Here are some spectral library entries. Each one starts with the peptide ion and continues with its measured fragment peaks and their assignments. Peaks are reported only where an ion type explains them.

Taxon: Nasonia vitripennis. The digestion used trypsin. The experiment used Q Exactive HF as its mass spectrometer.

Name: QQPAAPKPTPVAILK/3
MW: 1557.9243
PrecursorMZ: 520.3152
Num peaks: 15
129.102 100 y1-H2O
130.086 25 y1-NH3
147.112 41 y1
239.115 27 b2-H2O
240.097 34 b2-NH3
240.133 20 int(PAA)
257.123 16 b2
260.196 22 y2
434.943 16 y13^3+
478.240 34 b5-H2O
567.868 13 y11^2+
640.438 37 y6
651.909 55 y13^2+
838.540 54 y8
1063.689 15 y10
Probability: 99%

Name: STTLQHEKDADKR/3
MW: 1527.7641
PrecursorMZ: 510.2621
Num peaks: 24
110.072 4 H immonium
161.092 34 a2
171.077 10 b2-H2O
175.120 17 y1
189.087 30 b2
272.125 17 b3-H2O
303.214 100 y2
481.251 4 y12^3+
489.273 10 y4
499.755 20 y8^2+
504.259 4 parent-H2O^3+
554.776 18 y9-H2O^2+
555.270 19 y9-NH3^2+
563.781 9 y9^2+
604.305 11 y5
613.784 3 b11^2+
620.324 21 y10^2+
661.837 3 y11-H2O^2+
662.339 4 y11-NH3^2+
670.850 81 y11^2+
721.374 4 y12^2+
732.398 9 y6
861.441 9 y7
998.497 10 y8
Probability: 99%

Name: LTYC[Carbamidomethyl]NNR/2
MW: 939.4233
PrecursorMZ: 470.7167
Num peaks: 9
74.061 11 T immonium
86.097 100 L/I immonium
136.076 51 Y immonium
175.119 22 y1
187.144 43 a2
197.127 14 b2-H2O
215.139 29 b2
563.234 30 y4
726.296 33 y5
Probability: 85%

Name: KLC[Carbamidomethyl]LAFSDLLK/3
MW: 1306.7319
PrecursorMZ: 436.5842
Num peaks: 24
120.081 100 F immonium
129.102 22 y1-H2O
130.086 8 y1-NH3
147.112 17 y1
187.144 11 y3^2+
203.066 3 int(SD)
242.185 5 b2
260.197 14 y2
274.122 13 int(LC[Carbamidomethyl])
316.150 14 int(SDL)
332.122 3 int(FSD-H2O)
345.158 8 int(C[Carbamidomethyl]LA)
350.133 11 int(FSD)
373.278 7 y3
402.215 26 b3
463.217 8 int(FSDL)
487.304 7 a4
488.309 12 y4
515.300 31 b4
558.340 7 a5
575.339 36 y5
586.337 24 b5
722.406 34 y6
793.441 3 y7
Probability: 99%

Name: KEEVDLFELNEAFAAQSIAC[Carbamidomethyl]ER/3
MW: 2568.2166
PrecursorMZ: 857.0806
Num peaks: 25
200.103 16 int(AQ)
201.123 17 int(SI)
219.113 18 int(AF)
228.133 16 int(LN)
244.092 23 int(NE)
357.176 13 int(ELN)
464.189 33 y3
535.228 74 y4
601.285 14 b5
648.313 48 y5
673.826 33 b11^2+
714.366 29 b6
735.344 95 y6
843.415 18 b7-H2O
861.436 26 b7
863.403 80 y7
934.440 100 y8
987.467 22 y9-H2O
990.477 53 b8
1005.479 80 y9
1103.557 36 b9
1152.542 65 y10
1217.603 19 b10
1223.586 23 y11
1417.681 28 b12
Probability: 99%